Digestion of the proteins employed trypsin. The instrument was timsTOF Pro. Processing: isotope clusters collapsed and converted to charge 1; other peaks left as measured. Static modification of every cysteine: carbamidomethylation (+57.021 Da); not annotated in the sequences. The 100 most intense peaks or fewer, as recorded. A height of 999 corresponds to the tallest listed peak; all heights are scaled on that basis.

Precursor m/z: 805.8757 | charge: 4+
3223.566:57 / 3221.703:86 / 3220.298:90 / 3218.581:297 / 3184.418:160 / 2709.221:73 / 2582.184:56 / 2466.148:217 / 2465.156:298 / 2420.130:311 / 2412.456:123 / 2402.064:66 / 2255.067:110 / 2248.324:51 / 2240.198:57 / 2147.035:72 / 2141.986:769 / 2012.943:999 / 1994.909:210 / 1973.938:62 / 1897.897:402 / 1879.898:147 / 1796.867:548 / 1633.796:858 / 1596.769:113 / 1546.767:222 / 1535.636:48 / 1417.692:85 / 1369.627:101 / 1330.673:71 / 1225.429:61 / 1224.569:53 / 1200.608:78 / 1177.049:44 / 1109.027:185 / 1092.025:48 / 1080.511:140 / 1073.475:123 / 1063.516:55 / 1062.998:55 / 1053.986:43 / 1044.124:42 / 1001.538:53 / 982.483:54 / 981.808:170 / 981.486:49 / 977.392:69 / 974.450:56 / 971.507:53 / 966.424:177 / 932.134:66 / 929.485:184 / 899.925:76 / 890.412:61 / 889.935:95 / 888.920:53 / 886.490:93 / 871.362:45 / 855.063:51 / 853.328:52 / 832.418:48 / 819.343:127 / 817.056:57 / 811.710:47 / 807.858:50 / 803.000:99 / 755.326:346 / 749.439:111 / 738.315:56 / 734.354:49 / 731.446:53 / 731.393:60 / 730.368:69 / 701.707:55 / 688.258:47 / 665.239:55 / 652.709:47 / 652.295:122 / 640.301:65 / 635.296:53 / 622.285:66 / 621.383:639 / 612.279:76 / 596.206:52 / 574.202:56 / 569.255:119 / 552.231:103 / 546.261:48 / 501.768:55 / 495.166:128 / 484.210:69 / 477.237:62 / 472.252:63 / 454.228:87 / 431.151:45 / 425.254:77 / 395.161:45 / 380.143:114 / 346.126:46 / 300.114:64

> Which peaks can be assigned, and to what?
425.254,y3 +HLR
621.383,y5 +PV
749.439,y6 +Q
886.490,y7 +H
1001.538,y8 +D
1330.673,y11 +ETV
730.368,y12²⁺ +E
1546.767,y13 +S
1633.796,y14 +S
1796.867,y15 +Y
1897.897,y16 +T
2012.943,y17 +D
2141.986,y18 +E
2255.067,y19 +L
477.237,b4
640.301,b5 +Y
755.326,b6 +D
966.424,b8 +PN
889.935,y15-H2O²⁺
890.412,y15-NH3²⁺
1879.898,y16-H2O
1994.909,y17-H2O
1062.998,y18-NH3²⁺
1224.569,y21-H2O²⁺
622.285,b5-H2O
346.126,internal EDT
380.143,internal SEY
454.228,internal PNLE
569.255,internal PNLED

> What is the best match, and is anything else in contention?
1) FISEYDPNLEDTYSSEETVDHQPVHLR	almost certain, 99%